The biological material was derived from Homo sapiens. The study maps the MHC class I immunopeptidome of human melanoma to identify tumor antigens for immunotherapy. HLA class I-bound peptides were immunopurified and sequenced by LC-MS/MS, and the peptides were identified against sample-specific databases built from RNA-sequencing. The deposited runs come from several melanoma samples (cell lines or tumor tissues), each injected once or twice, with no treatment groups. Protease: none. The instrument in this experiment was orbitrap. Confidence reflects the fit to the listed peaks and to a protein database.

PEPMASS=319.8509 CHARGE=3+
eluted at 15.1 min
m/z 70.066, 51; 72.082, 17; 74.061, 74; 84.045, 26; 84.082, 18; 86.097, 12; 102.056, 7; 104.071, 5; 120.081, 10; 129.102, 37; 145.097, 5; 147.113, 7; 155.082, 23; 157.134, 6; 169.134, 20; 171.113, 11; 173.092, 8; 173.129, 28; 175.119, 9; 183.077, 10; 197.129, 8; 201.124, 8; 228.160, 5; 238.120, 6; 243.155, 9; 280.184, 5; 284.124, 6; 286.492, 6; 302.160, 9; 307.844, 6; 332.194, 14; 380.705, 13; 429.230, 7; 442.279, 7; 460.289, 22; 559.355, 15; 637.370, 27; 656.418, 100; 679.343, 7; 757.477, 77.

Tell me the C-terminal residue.
K, that is, lysine.

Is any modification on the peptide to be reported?
No, none to report.

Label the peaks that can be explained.
- y1, 147.113
- y1 2+, 74.061
- y3, 332.194
- y4, 460.289
- y5, 559.355
- y5 2+, 280.184
- y6, 656.418
- y1-H2O, 129.102
- y4-H2O, 442.279
- b2-H2O, 183.077
- b3-H2O, 284.124
- a1, 102.056
- a2, 173.092
- PV-CO internal, 169.134
- PV internal, 197.129
- P immonium, 70.066
- V immonium, 72.082
- E-H2O immonium, 84.045
- K-NH3 immonium, 84.082

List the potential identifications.
EATPVKANK
Assignment confidence: 99%
Could also be: none in contention

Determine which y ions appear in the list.
y1, y3, y4, y5 and y6.

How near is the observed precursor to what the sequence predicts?
theoretical_mz=319.8503; error=+1.9 ppm.

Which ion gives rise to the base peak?
Assignment for m/z 656.418: y6, i.e. the last 6 residues (PVKANK), charge 1+.

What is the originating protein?
Basic immunoglobulin-like variable motif-containing protein (BIVM, Q86UB2), residues 334 to 342.